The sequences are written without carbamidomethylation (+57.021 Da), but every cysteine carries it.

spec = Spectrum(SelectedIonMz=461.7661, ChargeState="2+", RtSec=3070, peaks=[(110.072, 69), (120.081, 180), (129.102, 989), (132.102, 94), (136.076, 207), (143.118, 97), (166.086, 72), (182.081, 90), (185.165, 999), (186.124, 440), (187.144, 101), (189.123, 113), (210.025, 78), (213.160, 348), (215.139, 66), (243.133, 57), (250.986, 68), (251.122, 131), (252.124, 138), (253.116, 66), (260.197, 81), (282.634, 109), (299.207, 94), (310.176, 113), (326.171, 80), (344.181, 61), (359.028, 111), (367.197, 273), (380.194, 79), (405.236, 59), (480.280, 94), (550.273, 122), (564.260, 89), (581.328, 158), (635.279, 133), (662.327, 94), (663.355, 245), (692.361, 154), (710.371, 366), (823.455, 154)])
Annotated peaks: y1 182.081, y2 310.176, y3 367.197, y4 480.280, y5 581.328, y6 710.371, y7 823.455, b2 213.160, y6-H2O 692.361, a2 185.165, int GK 186.124, int TI-CO 187.144, int TI 215.139, int LE 243.133, int IGK 299.207, int LET-H2O 326.171, int LET 344.181, Y immonium 136.076
Best match: VLETIGKY [99%]
Molecular formula: C43H71N9O13 | Theoretical neutral mass: 921.5171 Da | Precursor error: +0.6 ppm | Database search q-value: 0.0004 | Source protein: Secernin-1 (SCRN1, Q12765) | Residues: 167-174 | Organism: Homo sapiens

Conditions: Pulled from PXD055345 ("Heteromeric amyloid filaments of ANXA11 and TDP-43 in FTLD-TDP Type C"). The sample was obtained from Homo sapiens. Sarkosyl-insoluble filaments, HFIP disassembly, urea, reduction/alkylation, chymotrypsin digestion, STAGE-tip fractionation (5-60% MeCN), nanoLC C18, Q Exactive Plus, DDA top15. Sample conditions: material: prefrontal cortex, sarkosyl-insoluble filament extract; clinical group: FTLD-TDP type C; extract: sarkosyl-insoluble, chymotrypsin digest; fraction: 3. The proteins were cleaved with chymotrypsin. MS instrument: Q Exactive Plus | fragmentation: HCD.